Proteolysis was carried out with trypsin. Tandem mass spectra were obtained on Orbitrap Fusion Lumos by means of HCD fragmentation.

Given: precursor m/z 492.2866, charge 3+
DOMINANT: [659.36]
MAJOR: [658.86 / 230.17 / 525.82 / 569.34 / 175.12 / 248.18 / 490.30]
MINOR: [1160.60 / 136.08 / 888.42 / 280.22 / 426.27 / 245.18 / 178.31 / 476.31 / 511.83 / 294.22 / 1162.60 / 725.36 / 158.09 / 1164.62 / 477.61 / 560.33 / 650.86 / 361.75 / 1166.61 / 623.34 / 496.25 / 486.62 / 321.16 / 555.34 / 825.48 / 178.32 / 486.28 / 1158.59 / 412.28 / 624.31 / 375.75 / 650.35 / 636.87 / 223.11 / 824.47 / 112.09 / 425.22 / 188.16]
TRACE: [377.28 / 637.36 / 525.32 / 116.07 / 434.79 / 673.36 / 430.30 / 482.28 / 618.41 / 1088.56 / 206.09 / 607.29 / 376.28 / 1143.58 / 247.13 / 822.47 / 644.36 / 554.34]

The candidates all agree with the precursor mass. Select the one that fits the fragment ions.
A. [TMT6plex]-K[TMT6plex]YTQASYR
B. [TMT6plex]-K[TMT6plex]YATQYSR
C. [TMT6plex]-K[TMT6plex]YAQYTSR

[TMT6plex]-K[TMT6plex]YTQASYR, labeled A. The b and y ion matches total 12 for A, 8 for B and 6 for C.

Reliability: 99%
Labelled peaks: whole tag = 230.17, b5++ = 525.82, b6++ = 569.34, y1 = 175.12, b4++ = 490.30, immonium Y = 136.08, y7 = 888.42, b3++ = 426.27, b1++ = 294.22, y6 = 725.36, y1-NH3 = 158.09, b6-H2O++ = 560.33, y4 = 496.25, parent-NH3+++ = 486.62, y2-NH3 = 321.16, parent-H2O+++ = 486.28, y5 = 624.31, b2++ = 375.75, immonium R-NH3 = 112.09, y3 = 425.22, y5-NH3 = 607.29